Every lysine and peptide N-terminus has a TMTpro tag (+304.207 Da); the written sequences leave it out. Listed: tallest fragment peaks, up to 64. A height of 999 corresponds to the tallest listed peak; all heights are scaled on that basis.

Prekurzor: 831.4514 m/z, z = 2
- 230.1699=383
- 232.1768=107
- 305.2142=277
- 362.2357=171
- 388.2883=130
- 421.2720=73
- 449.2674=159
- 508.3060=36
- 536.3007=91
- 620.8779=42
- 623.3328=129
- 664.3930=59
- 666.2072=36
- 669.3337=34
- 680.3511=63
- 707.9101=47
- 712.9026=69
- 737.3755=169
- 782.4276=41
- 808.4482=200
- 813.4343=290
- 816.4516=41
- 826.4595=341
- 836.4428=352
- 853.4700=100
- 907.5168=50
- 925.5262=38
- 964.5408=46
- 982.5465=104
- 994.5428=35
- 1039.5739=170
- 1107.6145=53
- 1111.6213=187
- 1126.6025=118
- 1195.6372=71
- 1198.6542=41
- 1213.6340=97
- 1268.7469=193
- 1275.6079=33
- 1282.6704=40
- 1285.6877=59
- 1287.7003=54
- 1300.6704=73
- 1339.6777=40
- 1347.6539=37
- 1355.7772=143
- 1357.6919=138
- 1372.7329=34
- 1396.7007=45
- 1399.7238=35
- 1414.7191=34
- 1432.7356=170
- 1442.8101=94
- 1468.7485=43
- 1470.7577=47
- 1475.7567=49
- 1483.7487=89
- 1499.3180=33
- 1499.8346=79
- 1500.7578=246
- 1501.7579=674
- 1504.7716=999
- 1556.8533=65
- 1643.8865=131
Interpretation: GSSSGGVKSSGGS (confident, 99%)
Calculated mass: 1660.8877 Da
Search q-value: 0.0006
Protein: Keratin, type II cytoskeletal 1 (KRT1, P04264)
Position in protein: 617-629
Organism: Homo sapiens
Peptide ends: one end was not made by the enzyme
Order not fixed by the main ion series: none
Matched peaks: cleaved tag (305.2142), b1 (362.2357), a2 (421.2720), b2 (449.2674), a3 (508.3060), b3 (536.3007), b4 (623.3328), int. KSSG (664.3930), b5 (680.3511), b10-H2O++ (712.9026), b6 (737.3755), y6-H2O (808.4482), y6 (826.4595), b7 (836.4428), y7-H2O (907.5168), y7 (925.5262), y8-H2O (964.5408), y8 (982.5465), y9 (1039.5739), y10 (1126.6025), y11 (1213.6340), b8 (1268.7469), y12 (1300.6704), b9 (1355.7772), b10 (1442.8101), b11 (1499.8346), b12 (1556.8533)

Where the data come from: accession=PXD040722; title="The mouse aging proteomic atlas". The origin of the sample is Mus musculus. The sample: strain: C57BL/6J; genotype: wild type; mixed in run: ages 6, 15, 24 and 30 months. The digestion used trypsin. MS/MS acquired on Orbitrap Fusion Lumos.